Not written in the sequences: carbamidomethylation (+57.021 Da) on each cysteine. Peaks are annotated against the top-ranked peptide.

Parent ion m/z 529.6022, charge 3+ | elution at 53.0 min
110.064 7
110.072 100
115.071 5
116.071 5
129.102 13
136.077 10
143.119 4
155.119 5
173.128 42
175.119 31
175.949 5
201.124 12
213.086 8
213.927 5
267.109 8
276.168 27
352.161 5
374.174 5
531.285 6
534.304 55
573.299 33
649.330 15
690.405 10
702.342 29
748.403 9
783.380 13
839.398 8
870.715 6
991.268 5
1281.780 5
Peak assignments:
mz,ion
110.072,imm. H
136.077,imm. Y
173.128,int TV-CO
175.119,y1+
201.124,int TV
213.086,int DP
267.109,int EH
352.161,int HVD
534.304,y4+
573.299,b5+
649.330,y5+
702.342,b6+
748.403,y6+
839.398,b7+
Proposed sequence: RTVTDEHVDPYVR
Confidence: confident, 99%
Modified residues: none; Calculated monoisotopic mass: 1585.7849 Da; Explained intensity: 75%; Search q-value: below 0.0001; Protein: Uncharacterized protein (LtaPh_2719700, A0A640KKQ5); Taxon: Leishmania tarentolae

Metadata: Species listed for the study: Leishmania tarentolae and Trypanosoma cruzi cruzi. Proteins were digested with trypsin. Spectra were acquired by HCD fragmentation; the instrument was Q Exactive.